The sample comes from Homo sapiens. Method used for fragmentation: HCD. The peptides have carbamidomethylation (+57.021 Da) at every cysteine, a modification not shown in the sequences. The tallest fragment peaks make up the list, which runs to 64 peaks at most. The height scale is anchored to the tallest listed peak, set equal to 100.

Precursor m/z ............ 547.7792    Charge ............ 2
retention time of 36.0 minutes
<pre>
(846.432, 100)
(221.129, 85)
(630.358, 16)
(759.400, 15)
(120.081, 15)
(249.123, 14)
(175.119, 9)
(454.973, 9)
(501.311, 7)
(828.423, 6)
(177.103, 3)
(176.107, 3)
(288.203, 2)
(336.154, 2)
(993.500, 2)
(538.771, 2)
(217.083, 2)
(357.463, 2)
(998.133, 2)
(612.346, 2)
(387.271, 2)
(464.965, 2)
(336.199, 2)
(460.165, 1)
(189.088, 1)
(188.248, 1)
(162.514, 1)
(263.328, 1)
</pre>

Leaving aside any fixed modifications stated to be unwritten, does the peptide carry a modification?
Negative.

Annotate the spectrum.
846.43 is y7, 221.13 is a2, 630.36 is y5, 759.40 is y6, 120.08 is immonium F, 249.12 is b2, 175.12 is y1, 501.31 is y4, 828.42 is y7-H2O, 288.20 is y2, 336.15 is b3, 993.50 is y8, 538.77 is precursor-H2O^2+, 217.08 is SE internal, 612.35 is y5-H2O, 387.27 is y3, 460.17 is SEEN internal, 189.09 is SE-CO internal

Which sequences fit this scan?
TFSEENVIR [0.99]